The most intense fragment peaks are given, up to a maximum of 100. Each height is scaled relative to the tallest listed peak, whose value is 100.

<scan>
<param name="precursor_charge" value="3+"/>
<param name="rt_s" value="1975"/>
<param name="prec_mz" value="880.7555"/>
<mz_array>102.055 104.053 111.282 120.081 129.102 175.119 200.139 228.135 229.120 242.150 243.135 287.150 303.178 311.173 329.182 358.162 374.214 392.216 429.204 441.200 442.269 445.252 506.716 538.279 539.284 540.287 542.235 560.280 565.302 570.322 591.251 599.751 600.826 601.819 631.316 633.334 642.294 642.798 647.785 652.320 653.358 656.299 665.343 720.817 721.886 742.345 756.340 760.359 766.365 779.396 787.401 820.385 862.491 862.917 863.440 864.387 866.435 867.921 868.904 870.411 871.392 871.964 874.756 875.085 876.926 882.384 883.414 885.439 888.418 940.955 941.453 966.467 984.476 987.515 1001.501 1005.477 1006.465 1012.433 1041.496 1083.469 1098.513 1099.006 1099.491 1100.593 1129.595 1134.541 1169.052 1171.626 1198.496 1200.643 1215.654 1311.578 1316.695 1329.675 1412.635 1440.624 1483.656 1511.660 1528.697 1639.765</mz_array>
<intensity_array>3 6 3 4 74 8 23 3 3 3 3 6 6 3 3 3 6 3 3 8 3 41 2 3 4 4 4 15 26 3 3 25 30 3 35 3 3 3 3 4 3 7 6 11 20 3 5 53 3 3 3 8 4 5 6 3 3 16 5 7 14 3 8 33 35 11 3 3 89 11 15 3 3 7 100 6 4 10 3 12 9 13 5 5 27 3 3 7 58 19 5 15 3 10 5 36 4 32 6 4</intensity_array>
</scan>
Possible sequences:
1) FRYANNDMADLEAKLQEADAAGAR (prob. 99%)
Mods: none; Calculated mass: 2639.2398 Da; Mass error: +1.8 ppm; Cleavages seen: 20 of 23; From protein: 2-amino-3-ketobutyrate coenzyme A ligase (kbl, B2ULD3); Species: Akkermansia muciniphila; Precursor neutral mass: 2639.245 Da
Peak labels: 102.055 E immonium; 104.053 M immonium; 120.081 F immonium; 175.119 y_1; 200.139 int(AK); 229.120 int(DL); 242.150 int(LQ); 243.135 int(LE); 287.150 b_2-NH3; 303.178 y_3; 311.173 int(EAK-H2O); 329.182 int(EAK); 358.162 int(DLE); 374.214 y_4; 441.200 b_7^2; 442.269 int(LEAK); 445.252 y_5; 506.716 b_8^2; 538.279 b_4; 542.235 b_9^2; 560.280 y_6; 565.302 y_11^2; 599.751 b_10^2; 600.826 y_12^2; 631.316 y_7; 647.785 b_11-NH3^2; 652.320 b_5; 656.299 b_11^2; 665.343 y_13^2; 720.817 b_12^2; 721.886 y_14^2; 742.345 y_8-H2O; 756.340 b_13^2; 760.359 y_8; 766.365 b_6; 779.396 y_15^2; 820.385 b_14^2; 867.921 b_15-H2O^2; 870.411 y_9-H2O; 871.392 y_9-NH3; 874.756 precursor-H2O^3; 875.085 precursor-NH3^3; 876.926 b_15^2; 888.418 y_9; 940.955 b_16^2; 941.453 b_16^2 13C; 984.476 y_10-NH3; 1001.501 y_10; 1005.477 b_17^2; 1012.433 b_8; 1083.469 b_9; 1098.513 b_19^2; 1099.006 b_19^2 13C; 1129.595 y_11; 1169.052 y_22^2; 1198.496 b_10; 1200.643 y_12; 1311.578 b_11; 1329.675 y_13; 1412.635 a_12; 1440.624 b_12; 1483.656 a_13; 1511.660 b_13; 1639.765 b_14
Apparently also in the isolation window: TFDQVAITVADPDTIR/2 at m/z 881.46, with 787.401 y_7; 987.515 y_9; 1100.593 y_10; 1171.626 y_11

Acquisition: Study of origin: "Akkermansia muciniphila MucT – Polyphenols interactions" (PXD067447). organism=Akkermansia muciniphila ATCC BAA-835. Sample conditions: strain: MucT (ATCC BAA-835); material: cells; medium: basal medium; treatment: vehicle control; time: 12 h. The enzyme used for digestion was trypsin. How were the spectra acquired? On Orbitrap Exploris 480, using HCD.